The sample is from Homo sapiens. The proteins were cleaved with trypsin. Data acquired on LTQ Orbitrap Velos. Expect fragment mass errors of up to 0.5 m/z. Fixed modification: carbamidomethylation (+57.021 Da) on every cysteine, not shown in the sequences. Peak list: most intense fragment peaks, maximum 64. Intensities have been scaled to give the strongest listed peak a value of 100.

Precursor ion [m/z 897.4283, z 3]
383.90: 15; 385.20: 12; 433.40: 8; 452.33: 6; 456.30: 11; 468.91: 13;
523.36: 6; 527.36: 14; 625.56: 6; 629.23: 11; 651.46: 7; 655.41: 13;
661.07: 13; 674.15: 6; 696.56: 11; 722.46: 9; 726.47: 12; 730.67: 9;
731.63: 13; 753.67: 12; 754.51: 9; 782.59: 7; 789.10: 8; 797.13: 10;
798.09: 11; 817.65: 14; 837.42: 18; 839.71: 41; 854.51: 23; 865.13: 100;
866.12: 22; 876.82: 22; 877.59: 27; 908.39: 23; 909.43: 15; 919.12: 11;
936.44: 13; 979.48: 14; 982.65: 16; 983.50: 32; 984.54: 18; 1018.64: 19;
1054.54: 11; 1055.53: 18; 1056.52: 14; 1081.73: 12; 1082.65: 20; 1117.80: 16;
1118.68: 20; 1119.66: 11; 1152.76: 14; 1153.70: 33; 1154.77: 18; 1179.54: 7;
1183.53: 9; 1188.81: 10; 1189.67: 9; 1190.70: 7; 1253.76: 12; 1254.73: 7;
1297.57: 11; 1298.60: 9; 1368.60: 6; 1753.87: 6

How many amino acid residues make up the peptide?
Residues: 26.

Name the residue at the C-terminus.
R = arginine.

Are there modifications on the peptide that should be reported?
Yes, record a heavy SILAC label on R26.

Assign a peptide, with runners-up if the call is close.
1. MAEIGEHVAPSEAANSLEQAQAAAER[Label:13C(6)15N(4)] [almost certain, 99%]

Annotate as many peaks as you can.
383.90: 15 [?]; 385.20: 12 [y3+]; 433.40: 8 [?]; 452.33: 6 [?]; 456.30: 11 [y4+]; 468.91: 13 [?];
523.36: 6 [?]; 527.36: 14 [y5+]; 625.56: 6 [?]; 629.23: 11 [?]; 651.46: 7 [?]; 655.41: 13 [y6+];
661.07: 13 [?]; 674.15: 6 [?]; 696.56: 11 [?]; 722.46: 9 [?]; 726.47: 12 [y7+]; 730.67: 9 [y21+++];
731.63: 13 [?]; 753.67: 12 [?]; 754.51: 9 [?]; 782.59: 7 [?]; 789.10: 8 [b16-H2O++]; 797.13: 10 [?];
798.09: 11 [b16++]; 817.65: 14 [?]; 837.42: 18 [y8-NH3+]; 839.71: 41 [?]; 854.51: 23 [y8+]; 865.13: 100 [?];
866.12: 22 [?]; 876.82: 22 [y17++]; 877.59: 27 [?]; 908.39: 23 [?]; 909.43: 15 [?]; 919.12: 11 [b18++];
936.44: 13 [?]; 979.48: 14 [?]; 982.65: 16 [?]; 983.50: 32 [y9+]; 984.54: 18 [y9+ M+1]; 1018.64: 19 [b20++];
1054.54: 11 [?]; 1055.53: 18 [?]; 1056.52: 14 [?]; 1081.73: 12 [?]; 1082.65: 20 [b21++]; 1117.80: 16 [?];
1118.68: 20 [?]; 1119.66: 11 [?]; 1152.76: 14 [?]; 1153.70: 33 [b23++]; 1154.77: 18 [?]; 1179.54: 7 [?];
1183.53: 9 [y11+]; 1188.81: 10 [?]; 1189.67: 9 [?]; 1190.70: 7 [?]; 1253.76: 12 [b25++]; 1254.73: 7 [?];
1297.57: 11 [y12+]; 1298.60: 9 [y12+ M+1]; 1368.60: 6 [y13+]; 1753.87: 6 [?]

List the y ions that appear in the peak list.
y3, y4, y5, y6, y7, y8, y9, y11, y12, y13, y17 and y21.

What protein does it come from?
Multifunctional protein CAD (CAD, P27708), residues 522 to 547.

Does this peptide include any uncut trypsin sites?
No missed sites.

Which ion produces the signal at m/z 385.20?
At m/z 385.20 the ion is y3+, which denotes the last 3 residues (AER), charge 1+.